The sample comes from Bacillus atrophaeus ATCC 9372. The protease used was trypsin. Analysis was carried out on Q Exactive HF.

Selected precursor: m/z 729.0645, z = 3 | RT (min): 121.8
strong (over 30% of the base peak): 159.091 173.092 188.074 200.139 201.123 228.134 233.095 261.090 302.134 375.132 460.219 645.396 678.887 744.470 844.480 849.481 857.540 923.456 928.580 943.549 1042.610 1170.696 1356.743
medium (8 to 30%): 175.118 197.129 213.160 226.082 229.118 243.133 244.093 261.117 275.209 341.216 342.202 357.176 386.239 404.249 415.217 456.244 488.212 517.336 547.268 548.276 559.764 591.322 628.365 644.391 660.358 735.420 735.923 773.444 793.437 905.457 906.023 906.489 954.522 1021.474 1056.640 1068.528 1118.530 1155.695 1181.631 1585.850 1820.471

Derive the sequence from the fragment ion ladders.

Precursor m/z 729.0645 at 3+ works out to 2184.172 Da neutral mass.

y ions: C-terminus first, starting mass water plus a proton (19.018):
y2 275.209: +256.191 = a mass that would fit K + K
y3 404.249: +129.040 = E
y4 517.336: +113.087 = L/I
y5 645.396: +128.060 = Q
y6 744.470: +99.074 = V
y7 857.540: +113.070 = L/I
y8 928.580: +71.040 = A
y9 1056.640: +128.060 = Q
y10 1170.696: +114.056 = N
Difference between MH+ and the last y ion: 1014.48 = a gap (residues unknown)

The b ladder begins at 1.007 (a proton) and is read from the N-terminus:
b2 261.090: +260.083 = a gap that may be E + M (this step gives no order)
b3 375.132: +114.042 = N
b4 488.212: +113.080 = L/I

Between the cleavages of b 488.212 and y 1170.696, by the precursor mass: 527.28 = a gap (residues unknown)

These steps get as far as [260.083 Da]NL[527.28 Da]NQALVQLE[256.191 Da], leaving the gaps open. Each L may be isoleucine.

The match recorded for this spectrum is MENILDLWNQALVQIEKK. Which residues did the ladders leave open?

260.083 = ME (calculated 260.083)
527.28 = LDLW (calculated 527.274)
256.191 = KK (calculated 256.190)
The whole peptide comes to 2184.161 Da, against 2184.172 measured.

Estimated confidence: confident
Ion assignments: 159.091 imm. W | 200.139 internal NI-CO | 201.123 internal LD-CO | 213.160 internal LV | 226.082 internal EN-H2O | 228.134 internal NI | 229.118 internal LD | 233.095 a2 | 243.133 internal IE | 244.093 internal EN | 261.090 b2 | 275.209 y2 | 341.216 internal NIL | 342.202 internal ILD | 357.176 internal ENI | 375.132 b3 | 386.239 y3-H2O | 404.249 y3 | 456.244 internal NILD | 460.219 a4 | 488.212 b4 | 517.336 y4 | 628.365 y5-NH3 | 645.396 y5 | 678.887 y11(2+) | 735.420 y12(2+) | 735.923 y12(2+)+i | 744.470 y6 | 849.481 y14(2+) | 857.540 y7 | 906.023 y15(2+) | 928.580 y8 | 954.522 y16-NH3(2+) | 1056.640 y9 | 1170.696 y10 | 1356.743 y11